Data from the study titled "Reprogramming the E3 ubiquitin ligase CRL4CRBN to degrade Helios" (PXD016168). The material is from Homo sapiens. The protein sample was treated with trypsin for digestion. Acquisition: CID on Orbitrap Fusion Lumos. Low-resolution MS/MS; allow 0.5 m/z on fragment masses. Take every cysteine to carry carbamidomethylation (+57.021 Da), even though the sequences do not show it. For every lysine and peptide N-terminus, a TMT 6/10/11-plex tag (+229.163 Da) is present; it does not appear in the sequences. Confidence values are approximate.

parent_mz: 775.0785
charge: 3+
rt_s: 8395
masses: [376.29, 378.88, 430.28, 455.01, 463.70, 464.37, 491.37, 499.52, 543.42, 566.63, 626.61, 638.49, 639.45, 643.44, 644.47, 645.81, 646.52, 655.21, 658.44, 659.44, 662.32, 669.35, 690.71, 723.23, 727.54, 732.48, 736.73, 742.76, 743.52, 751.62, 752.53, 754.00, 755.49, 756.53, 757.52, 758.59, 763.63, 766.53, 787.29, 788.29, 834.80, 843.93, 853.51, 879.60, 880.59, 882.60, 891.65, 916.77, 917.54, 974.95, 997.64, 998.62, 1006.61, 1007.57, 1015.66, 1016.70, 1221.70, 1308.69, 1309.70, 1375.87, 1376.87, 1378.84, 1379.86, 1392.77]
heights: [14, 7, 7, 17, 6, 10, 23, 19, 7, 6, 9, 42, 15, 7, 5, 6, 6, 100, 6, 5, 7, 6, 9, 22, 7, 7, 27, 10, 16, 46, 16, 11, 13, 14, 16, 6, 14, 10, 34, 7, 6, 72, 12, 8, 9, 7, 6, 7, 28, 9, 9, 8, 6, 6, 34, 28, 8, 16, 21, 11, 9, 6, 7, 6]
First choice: HLYISTAPCGDGALFDK
Reliability: near certain, 99%
Modifications: only the fixed ones; Calculated monoisotopic mass: 2322.2084 Da; Precursor error: +2.3 ppm; Cleavages seen: 9 of 16; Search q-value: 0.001; Measured neutral mass: 2322.214 Da
Labelled peaks:
* 655.21 = y10^2+
* 751.62 = b12^2+ or y4
* 638.49 = y3
* 1015.66 = b7
* 787.29 = b13^2+
* 1016.70 = b7 isotope
* 491.37 = y2
* 723.23 = b11^2+
* 1308.69 = y10
* 639.45 = y3 isotope
* 376.29 = y1
* 756.53 = b4
* 974.95 = b16^2+
* 690.71 = y11^2+
* 997.64 = b7-18
* 879.60 = y6
* 643.44 = b3
* 378.88 = b4^2+
* 1379.86 = y11